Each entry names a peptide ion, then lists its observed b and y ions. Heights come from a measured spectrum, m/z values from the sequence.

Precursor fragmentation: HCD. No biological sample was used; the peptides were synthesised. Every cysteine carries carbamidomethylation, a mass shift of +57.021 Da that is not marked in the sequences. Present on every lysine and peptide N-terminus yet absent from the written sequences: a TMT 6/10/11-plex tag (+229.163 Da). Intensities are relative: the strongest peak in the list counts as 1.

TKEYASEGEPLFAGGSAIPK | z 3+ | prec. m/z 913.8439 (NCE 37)
376.276; 0.09 = y1
409.263; 0.04 = b3^2+
473.328; 1.00 = y2
490.794; 0.04 = b4^2+
526.313; 0.05 = b5^2+
569.829; 0.05 = b6^2+
586.413; 0.06 = y3
634.350; 0.12 = b7^2+
657.450; 0.03 = y4
662.861; 0.14 = b8^2+
688.476; 0.01 = b2
727.382; 0.44 = b9^2+
744.482; 0.03 = y5
775.909; 0.28 = b10^2+
801.503; 0.03 = y6
817.518; 0.03 = b3
832.451; 0.14 = b11^2+
858.525; 0.09 = y7
905.985; 0.03 = b12^2+
929.562; 0.05 = y8
941.504; 0.02 = b13^2+
980.582; 0.03 = b4
1051.619; 0.02 = b5
1076.630; 0.02 = y9
1138.651; 0.02 = b6
1267.693; 0.02 = b7
1324.715; 0.02 = b8
1453.757; 0.06 = b9

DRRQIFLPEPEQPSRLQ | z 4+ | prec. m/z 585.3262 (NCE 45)
147.076; 0.13 = y1
251.153; 0.01 = b2^2+
260.160; 0.08 = y2
262.491; 0.04 = b4^3+
300.186; 0.06 = b5^3+
300.677; 0.10 = y5^2+
329.203; 0.05 = b3^2+
345.197; 0.34 = b1
349.208; 0.20 = b6^3+
386.903; 0.14 = b7^3+
393.233; 0.08 = b4^2+
416.262; 0.05 = y3
419.254; 0.14 = b8^3+
449.775; 0.12 = b5^2+
462.268; 0.06 = b9^3+
494.619; 0.01 = b10^3+
501.298; 0.15 = b2
503.294; 0.21 = y4
523.309; 0.43 = b6^2+
579.851; 0.32 = b7^2+
600.346; 1.00 = y5
628.377; 0.08 = b8^2+
657.399; 0.02 = b3
692.899; 0.25 = b9^2+
728.405; 0.17 = y6
741.425; 0.01 = b10^2+
805.946; 0.02 = b11^2+
857.448; 0.07 = y7
954.500; 0.05 = y8
1045.610; 0.01 = b6

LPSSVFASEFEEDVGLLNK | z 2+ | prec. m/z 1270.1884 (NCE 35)
343.254; 1.00 = b1
376.276; 0.30 = y1
440.307; 0.04 = b2
490.319; 0.38 = y2
527.339; 0.09 = b3
603.403; 0.33 = y3
614.371; 0.24 = b4
713.440; 0.29 = b5
716.487; 0.10 = y4
773.508; 0.46 = y5
860.508; 0.26 = b6
872.577; 0.52 = y6
931.545; 0.23 = b7
987.604; 0.18 = y7
1018.577; 0.11 = b8
1099.065; 0.07 = y18^2+
1116.646; 0.16 = y8
1147.620; 0.19 = b9
1245.689; 0.15 = y9
1294.688; 0.08 = b10
1392.757; 0.20 = y10
1423.731; 0.10 = b11
1521.800; 0.09 = y11
1552.773; 0.06 = b12
1608.832; 0.21 = y12
1667.800; 0.20 = b13
1679.869; 0.13 = y13
1766.869; 0.07 = b14
1823.890; 0.05 = b15
1826.937; 0.14 = y14
1926.006; 0.03 = y15
1936.974; 0.04 = b16

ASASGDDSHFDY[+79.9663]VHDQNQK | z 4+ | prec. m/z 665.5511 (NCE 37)
301.207; 0.11 = b1
376.276; 0.51 = y1
388.239; 0.08 = b2
459.276; 0.16 = b3
499.764; 0.26 = y6^2+
504.334; 0.35 = y2
529.241; 0.29 = b9^2+
546.308; 0.13 = b4
580.596; 0.27 = y11^3+
602.775; 0.18 = b10^2+
609.607; 0.11 = y12^3+
618.377; 0.44 = y3
638.590; 0.31 = b15^3+
660.289; 0.45 = b11^2+
670.814; 0.16 = y8^2+
681.276; 0.10 = b16^3+
718.357; 0.41 = b6
728.327; 0.25 = y9^2+
746.436; 0.30 = y4
781.804; 0.54 = b12^2+
801.861; 0.48 = y10^2+
831.338; 0.14 = b13^2+
833.384; 1.00 = b7
861.463; 0.36 = y5
920.416; 0.75 = b8
998.522; 0.13 = y6

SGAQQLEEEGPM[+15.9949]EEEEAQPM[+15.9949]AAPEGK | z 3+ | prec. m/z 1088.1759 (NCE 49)
317.202; 0.25 = b1
330.200; 0.01 = y4^2+
374.224; 0.30 = b2
376.276; 0.19 = y1
433.297; 0.65 = y2
445.261; 0.65 = b3
562.340; 0.16 = y3
573.319; 0.86 = b4
659.393; 1.00 = y4
701.378; 0.99 = b5
730.430; 0.17 = y5
801.467; 0.11 = y6
814.462; 0.37 = b6
943.505; 0.36 = b7
1045.555; 0.04 = y8
1072.547; 0.19 = b8
1173.614; 0.05 = y9
1201.590; 0.09 = b9
1258.611; 0.10 = b10

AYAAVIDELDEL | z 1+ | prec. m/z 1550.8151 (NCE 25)
301.207; 0.12 = b1
464.271; 0.17 = b2
535.308; 0.25 = b3
606.345; 0.47 = b4
705.413; 0.90 = b5
818.497; 0.85 = b6
933.524; 1.00 = b7
1062.567; 0.69 = b8
1175.651; 0.64 = b9
1290.678; 0.86 = b10
1419.720; 0.73 = b11